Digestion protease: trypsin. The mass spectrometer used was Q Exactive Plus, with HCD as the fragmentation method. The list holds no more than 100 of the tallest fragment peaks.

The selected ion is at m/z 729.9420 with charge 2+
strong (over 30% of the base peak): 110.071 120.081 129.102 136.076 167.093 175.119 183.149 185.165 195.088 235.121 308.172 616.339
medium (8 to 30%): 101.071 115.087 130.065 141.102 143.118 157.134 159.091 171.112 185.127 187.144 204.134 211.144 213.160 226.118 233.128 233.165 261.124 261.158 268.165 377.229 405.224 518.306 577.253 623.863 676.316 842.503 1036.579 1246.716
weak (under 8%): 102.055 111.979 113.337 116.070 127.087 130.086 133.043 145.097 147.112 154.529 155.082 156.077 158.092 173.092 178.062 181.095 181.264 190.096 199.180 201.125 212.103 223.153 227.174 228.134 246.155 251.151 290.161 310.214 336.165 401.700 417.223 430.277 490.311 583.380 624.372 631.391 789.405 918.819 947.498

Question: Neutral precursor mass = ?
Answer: By the relation M = (m/z − 1.00728) × 2, M is 1457.869 Da.

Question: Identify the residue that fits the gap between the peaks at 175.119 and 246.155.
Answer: It works out to 71.036, which fits alanine (A) (residue mass 71.037).

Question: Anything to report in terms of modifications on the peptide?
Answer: No, none.

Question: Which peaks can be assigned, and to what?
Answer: 175.12 is y1, 246.16 is y2, 430.28 is y4, 616.34 is y6, 842.50 is y8, 1036.58 is y10, 1246.72 is y12, 623.86 is y12++, 213.16 is b2, 310.21 is b3, 158.09 is y1-NH3, 185.17 is a2, 268.17 is internal-PIG, 308.17 is internal-IGH, 405.22 is internal-PIGH, 518.31 is internal-PIGHL, 631.39 is internal-PIGHLI, 102.06 is immonium E, 110.07 is immonium H

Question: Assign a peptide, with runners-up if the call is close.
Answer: VIPIGHLIGEAIAR (prob. 99%)

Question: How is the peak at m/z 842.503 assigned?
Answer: m/z 842.503 corresponds to y8, i.e. the last 8 residues (LIGEAIAR), charge 1+.